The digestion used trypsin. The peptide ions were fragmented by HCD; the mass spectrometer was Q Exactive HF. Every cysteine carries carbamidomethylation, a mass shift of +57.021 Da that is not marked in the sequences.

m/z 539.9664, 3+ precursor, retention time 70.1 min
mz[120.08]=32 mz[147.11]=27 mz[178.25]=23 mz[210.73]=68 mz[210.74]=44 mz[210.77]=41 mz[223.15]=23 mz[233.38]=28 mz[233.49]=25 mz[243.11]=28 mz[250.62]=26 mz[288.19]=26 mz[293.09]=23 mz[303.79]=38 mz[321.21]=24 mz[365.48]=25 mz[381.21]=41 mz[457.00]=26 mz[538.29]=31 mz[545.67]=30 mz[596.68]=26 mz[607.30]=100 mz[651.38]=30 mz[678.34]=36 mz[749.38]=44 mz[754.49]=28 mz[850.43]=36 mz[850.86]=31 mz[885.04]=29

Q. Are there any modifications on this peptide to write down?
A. Modifications to report: none.

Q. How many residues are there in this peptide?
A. 15 residues in total.

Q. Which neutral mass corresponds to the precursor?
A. Applying (m/z − 1.00728) × 3 yields 1616.877 Da.

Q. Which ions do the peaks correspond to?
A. 147.11 = y1 | 381.21 = y3 | 607.30 = y5 | 678.34 = y6 | 749.38 = y7 | 850.43 = y8 | 243.11 = b2 | 538.29 = b5-H2O | 651.38 = b6-H2O | 120.08 = imm. F

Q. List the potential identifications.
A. QNILSIVTAAPESFK
Conf.: very strong, 99%
Other candidates: none found

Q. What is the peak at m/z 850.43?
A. m/z 850.43, ion y8, the last 8 residues (TAAPESFK), charge 1+.

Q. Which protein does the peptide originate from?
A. Mucin-like protein (LOC116299391, A0A6P8I9S8, Actinia tenebrosa), residues 917 to 931; it is shared, with other genes numbering 2.

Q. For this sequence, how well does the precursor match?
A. The error is 0.0 ppm relative to the theoretical m/z of 539.9664.

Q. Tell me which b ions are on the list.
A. b2.